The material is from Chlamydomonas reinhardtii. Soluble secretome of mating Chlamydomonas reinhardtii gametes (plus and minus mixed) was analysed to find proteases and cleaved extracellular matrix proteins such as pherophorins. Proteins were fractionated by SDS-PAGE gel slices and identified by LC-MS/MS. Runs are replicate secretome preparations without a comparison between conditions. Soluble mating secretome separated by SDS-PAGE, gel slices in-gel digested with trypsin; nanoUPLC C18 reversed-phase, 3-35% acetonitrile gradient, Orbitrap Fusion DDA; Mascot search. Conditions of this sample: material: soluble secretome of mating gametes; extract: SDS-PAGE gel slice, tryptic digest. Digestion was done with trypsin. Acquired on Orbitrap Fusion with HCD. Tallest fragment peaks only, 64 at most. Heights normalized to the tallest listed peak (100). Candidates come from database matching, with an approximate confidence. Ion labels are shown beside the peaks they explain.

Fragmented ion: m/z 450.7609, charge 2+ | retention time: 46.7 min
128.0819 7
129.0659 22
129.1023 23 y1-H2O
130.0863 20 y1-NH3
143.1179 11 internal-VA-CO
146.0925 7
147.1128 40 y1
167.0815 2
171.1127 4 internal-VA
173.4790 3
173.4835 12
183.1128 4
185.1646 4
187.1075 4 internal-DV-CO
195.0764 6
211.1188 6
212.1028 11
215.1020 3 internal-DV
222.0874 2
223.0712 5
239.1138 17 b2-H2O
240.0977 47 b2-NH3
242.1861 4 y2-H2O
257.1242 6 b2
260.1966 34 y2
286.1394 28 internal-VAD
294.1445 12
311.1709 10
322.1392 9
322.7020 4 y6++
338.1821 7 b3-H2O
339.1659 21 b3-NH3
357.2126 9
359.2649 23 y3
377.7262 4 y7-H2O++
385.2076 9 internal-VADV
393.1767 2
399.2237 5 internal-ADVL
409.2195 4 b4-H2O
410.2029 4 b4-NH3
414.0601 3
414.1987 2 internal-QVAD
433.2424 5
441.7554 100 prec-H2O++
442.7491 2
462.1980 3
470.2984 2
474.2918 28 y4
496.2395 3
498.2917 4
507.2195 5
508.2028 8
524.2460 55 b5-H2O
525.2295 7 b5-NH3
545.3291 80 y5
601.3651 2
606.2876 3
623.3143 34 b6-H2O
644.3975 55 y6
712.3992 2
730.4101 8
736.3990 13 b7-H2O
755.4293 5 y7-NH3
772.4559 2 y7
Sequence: QQVADVLK
Confidence: 99%
Competing matches: nothing close
Molecular formula: C39H69N11O13
Calculated mass: 899.5076 Da
Precursor mass error: -0.4 ppm
Cleavages seen: 7 of 7
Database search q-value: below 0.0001
Residues the ladder does not order: none